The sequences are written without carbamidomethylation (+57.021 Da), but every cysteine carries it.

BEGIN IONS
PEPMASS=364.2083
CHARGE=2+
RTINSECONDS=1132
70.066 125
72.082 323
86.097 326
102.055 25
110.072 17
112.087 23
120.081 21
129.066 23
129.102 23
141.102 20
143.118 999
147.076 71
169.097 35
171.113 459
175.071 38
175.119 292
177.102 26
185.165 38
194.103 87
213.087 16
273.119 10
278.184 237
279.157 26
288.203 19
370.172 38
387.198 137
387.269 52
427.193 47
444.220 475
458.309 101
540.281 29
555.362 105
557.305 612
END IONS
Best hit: AVLGPDR (prob. 0.95)
Elemental formula: C31H54N10O10
Error: -0.5 ppm
From protein: Luciferase-like domain-containing protein (FRAAL2905, Q0RLQ5)
Order taken from the database: A1-V2, P5-D6
Ions assigned: 70.07 is immonium P, 72.08 is immonium V, 86.10 is immonium L/I, 112.09 is immonium R-NH3, 143.12 is a2, 171.11 is b2, 175.12 is y1, 213.09 is internal PD, 273.12 is y2-NH3, 279.16 is y5(2+), 370.17 is y3-NH3, 387.20 is y3, 427.19 is y4-NH3, 444.22 is y4, 540.28 is y5-NH3, 557.31 is y5

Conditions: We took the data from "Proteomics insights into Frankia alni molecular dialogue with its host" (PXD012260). The sample was obtained from Frankia alni ACN14a. Enzyme used for proteolysis: trypsin. Which instrument? Q Exactive.